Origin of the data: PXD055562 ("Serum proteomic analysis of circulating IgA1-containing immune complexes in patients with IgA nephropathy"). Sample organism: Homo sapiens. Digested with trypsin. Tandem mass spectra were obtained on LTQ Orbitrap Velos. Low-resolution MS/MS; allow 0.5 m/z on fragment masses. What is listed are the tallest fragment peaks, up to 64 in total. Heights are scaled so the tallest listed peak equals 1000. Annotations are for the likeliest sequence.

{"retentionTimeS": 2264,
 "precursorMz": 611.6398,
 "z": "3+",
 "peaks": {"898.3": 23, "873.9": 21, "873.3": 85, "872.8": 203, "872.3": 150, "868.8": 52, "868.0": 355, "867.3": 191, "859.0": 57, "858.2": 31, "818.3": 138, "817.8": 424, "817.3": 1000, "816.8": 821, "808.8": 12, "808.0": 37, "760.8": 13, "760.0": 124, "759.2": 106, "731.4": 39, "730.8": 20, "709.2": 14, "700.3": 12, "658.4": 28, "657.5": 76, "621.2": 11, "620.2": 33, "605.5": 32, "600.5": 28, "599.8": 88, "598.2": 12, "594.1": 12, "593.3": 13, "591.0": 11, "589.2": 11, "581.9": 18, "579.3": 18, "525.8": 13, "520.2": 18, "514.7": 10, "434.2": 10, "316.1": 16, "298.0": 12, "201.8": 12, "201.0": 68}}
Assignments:
y5	620.2
y7 +DY	898.3
y11++	657.5
y13++ +GF	759.2
y14++ +D	817.3
y15++ +T	867.3
b2 +VT	201.0
y14-H2O++	808.0
y15-H2O++	858.2
y5 iso1	621.2
Rank 1: VTDGFSSLKDYWSTVK
Match probability: 99%
Mods: none; Elemental formula: C84H125N19O27; Monoisotopic mass: 1831.8992 Da; Protein match: Apolipoprotein C-III (APOC3, P02656); Location: 63-78; Taxon: Homo sapiens; Observed mass: 1831.898 Da; Termini: one end was not made by the enzyme; Order not fixed by the main ion series: G4-F5, S6-K9, D10-Y11, W12-K16